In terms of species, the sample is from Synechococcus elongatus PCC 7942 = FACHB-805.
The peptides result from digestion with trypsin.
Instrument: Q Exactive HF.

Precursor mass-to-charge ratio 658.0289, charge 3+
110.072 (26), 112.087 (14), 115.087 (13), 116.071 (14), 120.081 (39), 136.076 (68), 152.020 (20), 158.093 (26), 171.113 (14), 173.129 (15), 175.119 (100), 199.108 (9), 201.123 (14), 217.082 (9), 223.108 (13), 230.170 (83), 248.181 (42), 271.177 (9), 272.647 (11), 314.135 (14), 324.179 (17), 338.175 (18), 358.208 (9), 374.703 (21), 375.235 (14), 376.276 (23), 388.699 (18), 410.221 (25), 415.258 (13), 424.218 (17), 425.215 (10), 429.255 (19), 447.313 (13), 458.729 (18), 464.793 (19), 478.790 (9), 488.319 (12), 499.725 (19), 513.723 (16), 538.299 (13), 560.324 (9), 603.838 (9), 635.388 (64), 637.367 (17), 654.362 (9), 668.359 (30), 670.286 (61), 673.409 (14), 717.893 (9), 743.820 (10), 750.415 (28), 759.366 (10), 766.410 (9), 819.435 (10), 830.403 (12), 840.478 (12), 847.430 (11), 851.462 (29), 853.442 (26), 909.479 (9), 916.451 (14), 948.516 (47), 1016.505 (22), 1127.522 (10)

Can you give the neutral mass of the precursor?
1971.065 Da, obtained as 3 × (m/z − 1.00728).

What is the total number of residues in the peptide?
14 residues.

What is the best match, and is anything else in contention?
- (tmt)-IRETQVYSEVLSYR (near certain, 99%)

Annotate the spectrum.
[(175.12, "y(1)"), (230.17, "cleaved tag"), (136.08, "imm(Y)"), (668.36, "b(9)^2"), (853.44, "y(7)"), (158.09, "y(1)-NH3"), (1016.51, "y(8)"), (374.70, "y(6)-H2O^2"), (429.26, "b(5)^2"), (637.37, "y(5)"), (112.09, "imm(R-NH3)"), (538.30, "y(4)"), (840.48, "b(5)-NH3"), (425.22, "y(3)"), (560.32, "b(7)^2"), (603.84, "b(8)^2"), (478.79, "b(6)^2"), (717.89, "b(10)^2"), (766.41, "y(6)")]

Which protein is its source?
GMP synthase [glutamine-hydrolyzing] (guaA, Q5N2F8, Synechococcus sp.), residues 38 to 51 (shared; other genes: 1).

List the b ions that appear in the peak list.
b5, b6, b7, b8, b9 and b10.

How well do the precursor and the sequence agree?
The theoretical value, m/z 658.0282, yields a relative error of +1.0 ppm.

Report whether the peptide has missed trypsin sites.
After R2; 1 in total.